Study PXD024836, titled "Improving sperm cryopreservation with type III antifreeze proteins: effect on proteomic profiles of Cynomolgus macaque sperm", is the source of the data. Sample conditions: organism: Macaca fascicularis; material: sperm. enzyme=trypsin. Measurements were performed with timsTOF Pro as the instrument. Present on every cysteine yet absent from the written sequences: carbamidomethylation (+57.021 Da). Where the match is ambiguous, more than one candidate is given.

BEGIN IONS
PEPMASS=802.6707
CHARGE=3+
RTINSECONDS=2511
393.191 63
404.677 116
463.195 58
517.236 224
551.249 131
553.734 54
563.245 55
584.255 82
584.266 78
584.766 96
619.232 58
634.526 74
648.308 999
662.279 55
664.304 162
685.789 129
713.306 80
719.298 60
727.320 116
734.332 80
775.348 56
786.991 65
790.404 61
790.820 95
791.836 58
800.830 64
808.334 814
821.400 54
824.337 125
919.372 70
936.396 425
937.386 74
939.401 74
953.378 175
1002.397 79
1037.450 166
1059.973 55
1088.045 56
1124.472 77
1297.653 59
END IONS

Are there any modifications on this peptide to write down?
Modifications to report: none.

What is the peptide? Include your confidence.
- KDCIFCELTDSTQCPGTSMR, probability 0.99

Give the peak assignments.
y6 = 648.308; y7 = 808.334; y8 = 936.396; b4 = 517.236; b7 = 953.378; y9 = 1037.450; b5 = 664.304; y5 = 551.249; b6 = 824.337; y7^2+ = 404.677; y13^2+ = 727.320; b9^2+ isotope = 584.766; b13-18^2+ = 790.820; b9^2+ = 584.266; y10 = 1124.472; y8-17 = 919.372; y3 = 393.191; y14^2+ = 791.836; y12-17^2+ = 662.279; y10-18^2+ = 553.734

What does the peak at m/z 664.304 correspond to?
m/z 664.304 is labelled b5, which refers to the first 5 residues (KDCIF), charge 1+.